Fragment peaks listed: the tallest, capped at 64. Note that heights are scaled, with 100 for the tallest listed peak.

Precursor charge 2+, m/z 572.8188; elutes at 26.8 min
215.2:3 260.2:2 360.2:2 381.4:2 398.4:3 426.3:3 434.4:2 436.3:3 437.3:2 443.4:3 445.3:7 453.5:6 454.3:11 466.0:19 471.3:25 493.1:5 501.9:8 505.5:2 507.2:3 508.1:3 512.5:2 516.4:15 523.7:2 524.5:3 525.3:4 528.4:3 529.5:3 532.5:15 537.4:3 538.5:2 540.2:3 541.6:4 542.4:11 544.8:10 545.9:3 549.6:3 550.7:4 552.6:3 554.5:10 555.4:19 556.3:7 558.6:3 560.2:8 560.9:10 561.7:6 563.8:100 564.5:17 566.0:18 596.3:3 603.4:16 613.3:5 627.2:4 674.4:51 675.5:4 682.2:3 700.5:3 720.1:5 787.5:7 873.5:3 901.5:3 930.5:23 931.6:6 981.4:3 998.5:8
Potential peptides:
#1 AATNIAASNALK - confident
Mods: none
Molecular formula: C48H85N15O17
Monoisotopic mass: 1143.6248 Da
Share of listed intensity explained: 52%
Cleavages seen: 10 of 11
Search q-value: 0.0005
Order not fixed by the main ion series: N9-A10
Labelled peaks:
ion	m/z
y2	260.2
a5	443.4
y4	445.3
b5-NH3	454.3
b5	471.3
y10²⁺	501.9
b6-NH3	525.3
y5	532.5
y11²⁺	537.4
b6	542.4
prec-H2O²⁺	563.8
b7-NH3	596.3
y6	603.4
b7	613.3
y7	674.4
y7 isotope	675.5
b8	700.5
y8	787.5
y9	901.5
b11	998.5

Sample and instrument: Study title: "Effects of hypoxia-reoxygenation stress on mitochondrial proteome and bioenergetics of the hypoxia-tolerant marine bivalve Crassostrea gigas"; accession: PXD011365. Organism: Magallana gigas. The sample: material: gill mitochondria. For digestion, trypsin was used. These are CID spectra. MS2 resolution: low (0.5 m/z tolerance).